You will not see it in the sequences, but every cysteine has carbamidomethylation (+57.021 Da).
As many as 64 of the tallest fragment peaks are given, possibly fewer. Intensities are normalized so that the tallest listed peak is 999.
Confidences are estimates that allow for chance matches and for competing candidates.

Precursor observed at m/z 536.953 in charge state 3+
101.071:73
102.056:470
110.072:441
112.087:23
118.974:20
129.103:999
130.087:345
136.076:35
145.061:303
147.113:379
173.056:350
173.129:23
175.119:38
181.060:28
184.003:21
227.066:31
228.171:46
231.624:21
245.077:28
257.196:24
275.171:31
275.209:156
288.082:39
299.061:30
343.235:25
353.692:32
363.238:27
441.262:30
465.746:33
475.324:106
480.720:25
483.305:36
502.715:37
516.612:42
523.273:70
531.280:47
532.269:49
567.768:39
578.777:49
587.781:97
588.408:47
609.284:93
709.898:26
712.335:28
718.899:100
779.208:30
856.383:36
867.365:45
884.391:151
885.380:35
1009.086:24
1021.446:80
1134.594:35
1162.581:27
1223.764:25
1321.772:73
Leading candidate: (carb)-EDSQRPGAHLTVKK, 85%
PTMs: carbamylation on the N-terminus | Precursor neutral mass: 1607.837 Da | Order not fixed by the main ion series: S3-A8, T11-V12
Assigned peaks: Imm-Q (101.07) | Imm-E (102.06) | Imm-H (110.07) | Imm-R-NH3 (112.09) | y1-H2O (129.10) | y1-NH3 (130.09) | a1 (145.06) | y1 (147.11) | b1 (173.06) | int VK (228.17) | y2-H2O (257.20) | y2 (275.21) | b2 (288.08) | y6++ (363.24) | y12+++ (441.26) | y4 (475.32) | b9-NH3++ (502.72) | precursor-NH3+++ (531.28) | b10++ (567.77) | y5 (588.41) | b11-H2O++ (609.28) | y13-H2O++ (709.90) | y13++ (718.90) | b8-NH3 (867.37) | b8 (884.39) | b9 (1021.45) | y12 (1321.77)

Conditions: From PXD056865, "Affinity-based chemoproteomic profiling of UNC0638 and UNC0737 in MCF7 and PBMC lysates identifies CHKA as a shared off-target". Sample source (organism): Homo sapiens. The sample: strain: MCF7; material: whole cell lysate; extract: affinity pull-down on immobilised UNC0965 (biotinylated UNC0638). The proteins had been digested by trypsin. The spectra were recorded on Q Exactive. The software merged each recognised isotope cluster into one peak at charge 1.